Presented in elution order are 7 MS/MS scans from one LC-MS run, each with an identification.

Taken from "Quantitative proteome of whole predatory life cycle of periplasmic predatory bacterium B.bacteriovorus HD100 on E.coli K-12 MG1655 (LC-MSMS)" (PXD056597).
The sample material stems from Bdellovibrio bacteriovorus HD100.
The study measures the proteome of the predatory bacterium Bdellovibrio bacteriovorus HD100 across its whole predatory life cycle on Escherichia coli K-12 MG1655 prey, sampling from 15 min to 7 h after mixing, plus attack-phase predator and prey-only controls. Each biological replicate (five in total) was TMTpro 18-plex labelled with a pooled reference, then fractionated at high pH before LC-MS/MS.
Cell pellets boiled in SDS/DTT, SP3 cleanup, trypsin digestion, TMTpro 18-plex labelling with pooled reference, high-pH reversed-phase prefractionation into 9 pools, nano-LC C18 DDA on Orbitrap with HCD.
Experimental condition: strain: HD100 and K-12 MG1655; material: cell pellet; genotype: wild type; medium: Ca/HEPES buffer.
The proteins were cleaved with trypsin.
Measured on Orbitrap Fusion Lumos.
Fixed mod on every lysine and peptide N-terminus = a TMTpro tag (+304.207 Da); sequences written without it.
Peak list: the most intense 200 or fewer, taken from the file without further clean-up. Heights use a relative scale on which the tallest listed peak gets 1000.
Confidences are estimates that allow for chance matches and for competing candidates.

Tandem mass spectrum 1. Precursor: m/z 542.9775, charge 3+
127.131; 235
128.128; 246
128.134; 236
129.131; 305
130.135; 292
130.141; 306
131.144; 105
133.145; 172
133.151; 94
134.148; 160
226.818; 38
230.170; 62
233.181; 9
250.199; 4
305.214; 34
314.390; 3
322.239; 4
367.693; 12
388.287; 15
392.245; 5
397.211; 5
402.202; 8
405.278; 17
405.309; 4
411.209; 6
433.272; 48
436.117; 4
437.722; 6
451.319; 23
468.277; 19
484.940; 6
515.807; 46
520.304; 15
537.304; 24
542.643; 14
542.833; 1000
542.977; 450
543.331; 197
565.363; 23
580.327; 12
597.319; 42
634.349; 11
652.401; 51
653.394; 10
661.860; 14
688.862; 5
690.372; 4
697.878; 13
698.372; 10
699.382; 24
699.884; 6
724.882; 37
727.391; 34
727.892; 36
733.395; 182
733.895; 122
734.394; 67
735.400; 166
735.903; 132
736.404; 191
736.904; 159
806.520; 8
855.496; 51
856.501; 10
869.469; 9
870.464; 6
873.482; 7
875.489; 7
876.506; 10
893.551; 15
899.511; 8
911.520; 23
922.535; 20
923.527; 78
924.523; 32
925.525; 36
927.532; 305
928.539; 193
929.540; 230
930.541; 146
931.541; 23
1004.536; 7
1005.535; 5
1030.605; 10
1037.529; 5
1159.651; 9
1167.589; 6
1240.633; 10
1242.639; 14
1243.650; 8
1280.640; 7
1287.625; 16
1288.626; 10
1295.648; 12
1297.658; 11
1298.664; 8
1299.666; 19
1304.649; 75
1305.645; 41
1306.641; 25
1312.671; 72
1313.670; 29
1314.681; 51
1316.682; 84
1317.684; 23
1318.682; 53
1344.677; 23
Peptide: YEHSAQKR
Est. probability: 0.90
Protein match: Asparaginase (Bd2485, Q6MKB9) | Species: Bdellovibrio bacteriovorus
Labelled peaks:
reporter ion 127.131
reporter ion 128.128
reporter ion 128.134
reporter ion 129.131
reporter ion 130.135
reporter ion 130.141
reporter ion 131.144
reporter ion 133.145
reporter ion 133.151
reporter ion 134.148
intact tag 305.214
b(3)++ 367.693
b(4)-H2O++ 402.202
b(4)++ 411.209
b(5)-H2O++ 437.722
b(1) 468.277
y(6)++ 515.807
precursor-NH3+++ 537.304
precursor+++ 542.977
y(7)++ 580.327
b(2) 597.319
y(4) 806.520
y(5) 893.551
y(6) 1030.605
y(7) 1159.651

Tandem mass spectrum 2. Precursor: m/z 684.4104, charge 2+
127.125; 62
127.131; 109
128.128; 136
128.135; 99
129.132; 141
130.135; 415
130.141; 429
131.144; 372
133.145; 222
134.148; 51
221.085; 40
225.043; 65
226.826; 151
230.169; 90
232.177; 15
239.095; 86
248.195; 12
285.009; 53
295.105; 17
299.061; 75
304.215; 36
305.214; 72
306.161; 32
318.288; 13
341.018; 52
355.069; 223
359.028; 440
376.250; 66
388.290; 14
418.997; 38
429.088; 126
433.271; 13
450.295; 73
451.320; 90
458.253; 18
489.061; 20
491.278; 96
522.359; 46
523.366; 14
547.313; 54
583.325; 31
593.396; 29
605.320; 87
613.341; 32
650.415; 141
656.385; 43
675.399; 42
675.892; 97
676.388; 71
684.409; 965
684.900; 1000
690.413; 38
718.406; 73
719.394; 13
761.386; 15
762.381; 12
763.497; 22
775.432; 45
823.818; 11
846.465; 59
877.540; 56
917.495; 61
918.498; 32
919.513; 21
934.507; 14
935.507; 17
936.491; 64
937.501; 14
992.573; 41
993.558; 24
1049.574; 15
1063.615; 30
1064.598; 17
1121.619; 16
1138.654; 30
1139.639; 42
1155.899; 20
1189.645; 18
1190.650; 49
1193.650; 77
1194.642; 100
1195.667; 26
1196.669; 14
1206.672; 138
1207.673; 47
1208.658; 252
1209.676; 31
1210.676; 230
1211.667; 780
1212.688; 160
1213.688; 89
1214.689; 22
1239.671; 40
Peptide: ADNIGAAK
Est. probability: 0.99
Protein match: Negative regulator of flagellin synthesis (flgM, Q6MQD5) | Species: Bdellovibrio bacteriovorus
Labelled peaks:
reporter ion 127.125
reporter ion 127.131
reporter ion 128.128
reporter ion 128.135
reporter ion 129.132
reporter ion 130.135
reporter ion 130.141
reporter ion 131.144
reporter ion 133.145
reporter ion 134.148
intact tag 305.214
b(1) 376.250
y(1) 451.320
b(2) 491.278
y(2) 522.359
y(2) iso1 523.366
y(3) 593.396
b(3) 605.320
y(4) 650.415
precursor-H2O++ 675.399
precursor-NH3++ 675.892
precursor-NH3++ iso1 676.388
precursor++ 684.409
a(4) 690.413
b(4) 718.406
y(5) 763.497
b(5) 775.432
b(6) 846.465
y(6) 877.540
b(7) 917.495
b(7) iso1 918.498
y(7) 992.573

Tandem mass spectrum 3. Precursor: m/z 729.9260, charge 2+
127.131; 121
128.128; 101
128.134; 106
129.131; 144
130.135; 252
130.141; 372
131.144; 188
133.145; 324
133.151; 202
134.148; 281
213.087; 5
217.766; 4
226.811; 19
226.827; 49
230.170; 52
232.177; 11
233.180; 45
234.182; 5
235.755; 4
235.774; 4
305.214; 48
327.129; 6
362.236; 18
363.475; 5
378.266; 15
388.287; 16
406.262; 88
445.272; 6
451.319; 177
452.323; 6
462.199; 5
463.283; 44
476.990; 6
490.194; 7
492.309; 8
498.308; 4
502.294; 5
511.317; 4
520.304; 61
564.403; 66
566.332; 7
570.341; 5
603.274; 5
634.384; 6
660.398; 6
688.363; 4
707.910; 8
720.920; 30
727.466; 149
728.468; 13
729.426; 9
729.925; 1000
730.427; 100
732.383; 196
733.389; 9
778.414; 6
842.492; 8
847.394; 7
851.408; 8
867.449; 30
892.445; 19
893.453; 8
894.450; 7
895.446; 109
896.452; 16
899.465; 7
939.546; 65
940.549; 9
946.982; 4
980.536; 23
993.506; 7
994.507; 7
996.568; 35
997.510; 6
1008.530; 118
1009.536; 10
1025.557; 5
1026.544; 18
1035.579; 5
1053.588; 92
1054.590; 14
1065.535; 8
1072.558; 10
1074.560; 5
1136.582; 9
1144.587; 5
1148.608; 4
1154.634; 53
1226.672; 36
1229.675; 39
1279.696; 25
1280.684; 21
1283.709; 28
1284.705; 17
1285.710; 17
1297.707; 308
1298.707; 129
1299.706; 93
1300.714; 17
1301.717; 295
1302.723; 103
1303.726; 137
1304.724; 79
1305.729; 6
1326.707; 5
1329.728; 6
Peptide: TGGPDYLK
Est. probability: 0.99
Protein match: L-glutamate gamma-semialdehyde dehydrogenase (putA, Q6MNK1) | Species: Bdellovibrio bacteriovorus
Labelled peaks:
reporter ion 127.131
reporter ion 128.128
reporter ion 128.134
reporter ion 129.131
reporter ion 130.135
reporter ion 130.141
reporter ion 131.144
reporter ion 133.145
reporter ion 133.151
reporter ion 134.148
internal PD 213.087
intact tag 305.214
internal GGPD 327.129
a(1) 378.266
b(1) 406.262
b(2)-H2O 445.272
y(1) 451.319
y(1) iso1 452.323
b(2) 463.283
a(3) 492.309
b(3)-H2O 502.294
b(3) 520.304
y(2) 564.403
precursor-H2O++ 720.920
y(3) 727.466
y(3) iso1 728.468
precursor++ 729.925
precursor++ iso1 730.427
b(5) 732.383
b(5) iso1 733.389
y(4) 842.492
a(6) 867.449
b(6) 895.446
b(6) iso1 896.452
y(5) 939.546
y(5) iso1 940.549
a(7) 980.536
y(6) 996.568
b(7) 1008.530
b(7) iso1 1009.536
y(7)-H2O 1035.579
y(7) 1053.588
y(7) iso1 1054.590

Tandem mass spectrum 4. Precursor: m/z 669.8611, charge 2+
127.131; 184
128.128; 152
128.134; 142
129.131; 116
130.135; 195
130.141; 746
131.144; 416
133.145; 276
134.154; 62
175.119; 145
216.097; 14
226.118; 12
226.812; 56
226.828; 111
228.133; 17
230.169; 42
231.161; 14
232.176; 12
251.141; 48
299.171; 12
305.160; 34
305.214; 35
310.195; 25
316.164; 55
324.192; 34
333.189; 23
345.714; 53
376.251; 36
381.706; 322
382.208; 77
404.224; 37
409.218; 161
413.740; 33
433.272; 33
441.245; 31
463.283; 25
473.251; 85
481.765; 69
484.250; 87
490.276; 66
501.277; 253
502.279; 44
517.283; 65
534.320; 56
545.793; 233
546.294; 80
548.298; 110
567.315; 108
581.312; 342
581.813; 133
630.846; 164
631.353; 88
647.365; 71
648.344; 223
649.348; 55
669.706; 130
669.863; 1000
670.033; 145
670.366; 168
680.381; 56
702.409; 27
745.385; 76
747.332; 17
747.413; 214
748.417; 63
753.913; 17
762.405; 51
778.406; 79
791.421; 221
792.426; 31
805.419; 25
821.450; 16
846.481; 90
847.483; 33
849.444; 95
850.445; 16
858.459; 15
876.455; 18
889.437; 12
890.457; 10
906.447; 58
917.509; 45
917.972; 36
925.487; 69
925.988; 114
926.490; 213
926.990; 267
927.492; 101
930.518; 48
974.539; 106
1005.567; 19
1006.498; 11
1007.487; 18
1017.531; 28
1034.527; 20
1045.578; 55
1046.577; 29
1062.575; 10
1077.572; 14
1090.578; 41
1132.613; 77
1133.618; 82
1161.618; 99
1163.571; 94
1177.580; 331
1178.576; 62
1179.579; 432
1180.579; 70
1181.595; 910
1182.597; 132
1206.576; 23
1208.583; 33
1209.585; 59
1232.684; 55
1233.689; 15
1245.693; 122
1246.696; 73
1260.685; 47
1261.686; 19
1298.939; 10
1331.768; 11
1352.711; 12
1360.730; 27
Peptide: QDVMAPAFR
Est. probability: 0.90
Protein match: Uncharacterized protein (Bd2683, Q6MJT5) | Species: Bdellovibrio bacteriovorus
Labelled peaks:
reporter ion 127.131
reporter ion 128.128
reporter ion 128.134
reporter ion 129.131
reporter ion 130.135
reporter ion 130.141
reporter ion 131.144
reporter ion 133.145
reporter ion 134.154
y(1) 175.119
y(2)-NH3 305.160
intact tag 305.214
b(1) 433.272
y(4)-NH3 473.251
y(4) 490.276
b(2) 548.298
b(3) 647.365
precursor++ 669.863
precursor++ iso1 670.366
b(4) 778.406
y(7) 791.421
y(7) iso1 792.426
a(5) 821.450
b(5) 849.444
b(5) iso1 850.445
y(8) 906.447
b(7) 1017.531
Probably mixed in: RGEDISAGAVVFPAGTR, 3+, precursor 669.70. Ions: y(3) 333.189, y(4) 404.224, y(5) 501.277, y(6) 648.344, y(7) 747.413, b(4) 762.405, y(8) 846.481, y(10) 974.539, y(11) 1045.578, b(8) 1090.578, y(12) 1132.613, b(9) 1161.618, y(13) 1245.693, b(10) 1260.685

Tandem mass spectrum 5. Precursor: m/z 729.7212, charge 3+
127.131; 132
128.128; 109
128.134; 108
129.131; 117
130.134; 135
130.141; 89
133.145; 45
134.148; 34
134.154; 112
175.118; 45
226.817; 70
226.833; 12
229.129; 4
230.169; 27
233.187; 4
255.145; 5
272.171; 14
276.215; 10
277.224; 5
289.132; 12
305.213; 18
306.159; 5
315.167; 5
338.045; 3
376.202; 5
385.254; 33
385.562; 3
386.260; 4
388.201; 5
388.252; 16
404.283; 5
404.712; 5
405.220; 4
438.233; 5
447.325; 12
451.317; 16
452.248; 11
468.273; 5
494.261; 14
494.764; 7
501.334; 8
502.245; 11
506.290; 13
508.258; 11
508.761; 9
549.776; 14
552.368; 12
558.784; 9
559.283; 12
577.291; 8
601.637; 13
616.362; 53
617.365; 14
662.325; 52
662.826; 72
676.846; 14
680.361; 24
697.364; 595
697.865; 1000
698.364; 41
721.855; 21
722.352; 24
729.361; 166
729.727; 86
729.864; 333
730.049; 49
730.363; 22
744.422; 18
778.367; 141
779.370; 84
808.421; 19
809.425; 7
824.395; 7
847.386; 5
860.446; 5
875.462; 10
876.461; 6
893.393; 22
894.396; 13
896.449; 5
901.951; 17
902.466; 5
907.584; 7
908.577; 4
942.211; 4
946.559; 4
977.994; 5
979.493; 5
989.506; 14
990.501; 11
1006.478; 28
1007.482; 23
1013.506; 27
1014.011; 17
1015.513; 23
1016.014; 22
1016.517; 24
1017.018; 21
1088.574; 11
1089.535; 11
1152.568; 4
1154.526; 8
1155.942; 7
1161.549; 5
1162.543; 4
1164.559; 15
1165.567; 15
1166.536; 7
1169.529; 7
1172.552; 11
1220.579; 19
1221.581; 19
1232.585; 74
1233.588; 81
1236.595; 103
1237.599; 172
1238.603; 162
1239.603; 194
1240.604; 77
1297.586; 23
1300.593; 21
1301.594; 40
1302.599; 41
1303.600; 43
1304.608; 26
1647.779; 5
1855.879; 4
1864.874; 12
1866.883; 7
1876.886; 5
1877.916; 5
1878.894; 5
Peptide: YKDEFGMAHDIPR
Est. probability: 0.90
Protein match: Endonuclease/exonuclease/phosphatase domain-containing protein (Bd2555, Q6MK57) | Species: Bdellovibrio bacteriovorus
Labelled peaks:
reporter ion 127.131
reporter ion 128.128
reporter ion 128.134
reporter ion 129.131
reporter ion 130.134
reporter ion 130.141
reporter ion 133.145
reporter ion 134.148
reporter ion 134.154
y(1) 175.118
y(2)-NH3 255.145
y(2) 272.171
intact tag 305.213
y(3) 385.254
y(3) iso1 386.260
b(1) 468.273
y(12)++ 860.446
b(10)++ 901.951
y(10) 1172.552
Probably mixed in: M(+15.99)LDAGMNVMR, 2+, precursor 729.36. Ions: y(2) 306.159, b(3) 680.361, y(7) 778.367, b(5) 808.421, y(8) 893.393, y(9) 1006.478, b(8) 1152.568

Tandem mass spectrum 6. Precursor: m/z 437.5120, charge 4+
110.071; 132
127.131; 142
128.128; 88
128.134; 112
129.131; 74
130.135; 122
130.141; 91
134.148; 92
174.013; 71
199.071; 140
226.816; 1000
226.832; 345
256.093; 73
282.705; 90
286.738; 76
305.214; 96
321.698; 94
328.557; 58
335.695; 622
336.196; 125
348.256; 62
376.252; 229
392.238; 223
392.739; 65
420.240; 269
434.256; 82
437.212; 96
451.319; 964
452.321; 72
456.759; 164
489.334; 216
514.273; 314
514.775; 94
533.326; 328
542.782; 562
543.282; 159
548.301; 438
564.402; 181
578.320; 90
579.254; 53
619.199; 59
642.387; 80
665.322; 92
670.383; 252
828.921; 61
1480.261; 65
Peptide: DLHLEDGVIK
Est. probability: 0.99
Protein match: Swiss Army Knife 2H phosphoesterase domain-containing protein (Bd2054, Q6MLF7) | Species: Bdellovibrio bacteriovorus
Labelled peaks:
imm. H 110.071
reporter ion 127.131
reporter ion 128.128
reporter ion 128.134
reporter ion 129.131
reporter ion 130.135
reporter ion 130.141
reporter ion 134.148
y(2)++ 282.705
intact tag 305.214
b(3)++ 335.695
b(3)++ iso1 336.196
b(4)++ 392.238
b(4)++ iso1 392.739
b(1) 420.240
y(1) 451.319
y(1) iso1 452.321
b(5)++ 456.759
b(6)++ 514.273
b(6)++ iso1 514.775
b(2) 533.326
b(7)++ 542.782
b(7)++ iso1 543.282
y(2) 564.402
a(3) 642.387
b(3) 670.383

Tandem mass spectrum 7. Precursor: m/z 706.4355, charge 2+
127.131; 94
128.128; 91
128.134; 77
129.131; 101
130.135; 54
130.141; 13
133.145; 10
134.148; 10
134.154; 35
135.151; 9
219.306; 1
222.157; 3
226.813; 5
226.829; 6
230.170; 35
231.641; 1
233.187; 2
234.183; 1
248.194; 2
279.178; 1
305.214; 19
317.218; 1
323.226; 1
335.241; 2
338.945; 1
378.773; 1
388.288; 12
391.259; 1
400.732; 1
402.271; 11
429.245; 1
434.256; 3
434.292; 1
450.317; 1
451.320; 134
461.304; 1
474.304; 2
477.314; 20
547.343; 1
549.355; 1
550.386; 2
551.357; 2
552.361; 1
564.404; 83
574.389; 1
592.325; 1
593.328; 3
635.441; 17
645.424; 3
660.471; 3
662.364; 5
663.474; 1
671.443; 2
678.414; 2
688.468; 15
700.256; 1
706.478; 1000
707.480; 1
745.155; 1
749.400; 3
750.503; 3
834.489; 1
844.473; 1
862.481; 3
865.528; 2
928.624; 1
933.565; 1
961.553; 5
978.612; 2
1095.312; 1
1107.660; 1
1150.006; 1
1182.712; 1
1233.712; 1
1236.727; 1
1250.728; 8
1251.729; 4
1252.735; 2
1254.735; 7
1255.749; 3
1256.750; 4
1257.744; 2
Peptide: ELDSLVK
Est. probability: 0.99
Protein match: DNA alkylation repair protein (Bd1631, Q6MMJ7) | Species: Bdellovibrio bacteriovorus
Labelled peaks:
reporter ion 127.131
reporter ion 128.128
reporter ion 128.134
reporter ion 129.131
reporter ion 130.135
reporter ion 130.141
reporter ion 133.145
reporter ion 134.148
reporter ion 134.154
reporter ion 135.151
intact tag 305.214
b(1) 434.256
y(1)-NH3 434.292
y(1) 451.320
b(2) 547.343
y(2) 550.386
b(3) 662.364
y(3) 663.474
b(4) 749.400
y(4) 750.503
a(5) 834.489
b(5)-H2O 844.473
b(5) 862.481
y(5) 865.528
b(6) 961.553
y(6) 978.612